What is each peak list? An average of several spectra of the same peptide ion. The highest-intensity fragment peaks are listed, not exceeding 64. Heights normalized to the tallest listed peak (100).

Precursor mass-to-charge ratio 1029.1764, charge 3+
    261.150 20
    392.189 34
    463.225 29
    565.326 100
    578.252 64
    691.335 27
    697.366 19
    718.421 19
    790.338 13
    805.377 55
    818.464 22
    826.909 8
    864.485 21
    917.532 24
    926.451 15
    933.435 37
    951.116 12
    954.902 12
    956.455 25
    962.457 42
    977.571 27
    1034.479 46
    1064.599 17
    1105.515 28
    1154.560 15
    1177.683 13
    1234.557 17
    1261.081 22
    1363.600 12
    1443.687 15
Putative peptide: TVPPAVPGVVFLSGGQSEEEATQNLDAMNK, confident, 99%
PTMs: none | Share of listed intensity explained: 78% | Bond coverage: 18 of 29
Labelled peaks: 261.150: y2, 392.189: y3, 463.225: y4, 578.252: y5, 691.335: y6, 805.377: y7, 933.435: y8, 1034.479: y9, 1105.515: y10, 1234.557: y11, 1363.600: y12, 790.338: y14²⁺, 954.902: y18²⁺, 1261.081: y24²⁺, 962.457: y28³⁺, 565.326: b6, 818.464: b9, 917.532: b10, 1064.599: b11, 1177.683: b12

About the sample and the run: The sample material stems from Zea mays. Fragmentation technique: CID.